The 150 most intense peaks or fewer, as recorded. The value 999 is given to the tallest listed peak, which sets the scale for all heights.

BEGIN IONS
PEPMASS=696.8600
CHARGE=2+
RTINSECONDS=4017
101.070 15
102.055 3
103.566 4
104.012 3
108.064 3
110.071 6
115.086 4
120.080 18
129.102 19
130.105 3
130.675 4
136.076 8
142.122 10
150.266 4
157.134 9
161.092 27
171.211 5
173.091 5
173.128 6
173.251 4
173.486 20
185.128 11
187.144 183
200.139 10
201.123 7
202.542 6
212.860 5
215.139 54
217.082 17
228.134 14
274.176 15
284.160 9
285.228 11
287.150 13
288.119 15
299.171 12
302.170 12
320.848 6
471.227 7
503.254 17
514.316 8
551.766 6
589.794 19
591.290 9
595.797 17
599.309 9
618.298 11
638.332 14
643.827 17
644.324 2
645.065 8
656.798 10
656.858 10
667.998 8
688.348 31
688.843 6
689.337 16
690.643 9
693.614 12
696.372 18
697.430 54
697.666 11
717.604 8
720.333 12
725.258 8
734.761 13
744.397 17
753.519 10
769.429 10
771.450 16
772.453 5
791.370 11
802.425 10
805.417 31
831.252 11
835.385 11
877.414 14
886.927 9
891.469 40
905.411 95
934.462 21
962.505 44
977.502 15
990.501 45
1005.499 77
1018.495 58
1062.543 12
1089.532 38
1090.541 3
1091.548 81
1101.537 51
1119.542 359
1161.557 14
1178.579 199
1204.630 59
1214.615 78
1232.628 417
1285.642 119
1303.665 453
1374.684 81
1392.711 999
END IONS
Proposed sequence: TLSEAFREANLAA (prob. 0.99)
Molecular formula: C60H97N17O21
Calculated mass: 1391.7045 Da
Share of listed intensity explained: 81%
Taxon: Homo sapiens
Neutral mass: 1391.705 Da
Stretches of unproven order: T1-L2
Fragment matches:
  102.055 imm. E
  120.080 imm. F
  157.134 int. LA-CO
  161.092 y(2)
  173.128 int. LS-CO
  185.128 int. LA
  187.144 a(2)
  200.139 int. NL-CO
  201.123 int. LS
  215.139 b(2)
  217.082 int. SE
  228.134 int. NL
  274.176 y(3)
  284.160 b(3)-H2O
  288.119 int. SEA
  299.171 int. ANL
  302.170 b(3)
  471.227 int. REAN
  503.254 b(9)^2+
  551.766 b(10)-NH3^2+
  589.794 y(11)^2+
  643.827 b(12)-NH3^2+
  644.324 b(12)-NH3^2+ M+1
  688.348 prec-NH3^2+
  688.843 prec-NH3^2+ M+1
  744.397 y(7)
  805.417 b(7)
  891.469 y(8)
  934.462 b(8)
  962.505 y(9)
  977.502 a(9)
  1005.499 b(9)
  1091.548 y(10)
  1101.537 b(10)-H2O
  1119.542 b(10)
  1161.557 y(11)-NH3
  1178.579 y(11)
  1204.630 a(11)
  1214.615 b(11)-H2O
  1232.628 b(11)
  1285.642 b(12)-H2O
  1303.665 b(12)
  1392.711 prec

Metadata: Sample species: Homo sapiens. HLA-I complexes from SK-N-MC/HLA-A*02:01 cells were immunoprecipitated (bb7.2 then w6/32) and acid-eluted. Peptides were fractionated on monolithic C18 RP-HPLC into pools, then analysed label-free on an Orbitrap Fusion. Conditions of this sample: run type: fraction series; strain: SK-N-MC expressing HLA-A*02:01; material: cells; health: Ewing sarcoma; treatment: untreated; extract: HLA class I peptides (bb7.2 immunoprecipitation); fraction: 2. No protease step here; the peptides were measured undigested. Mass spectrometer: Orbitrap Fusion.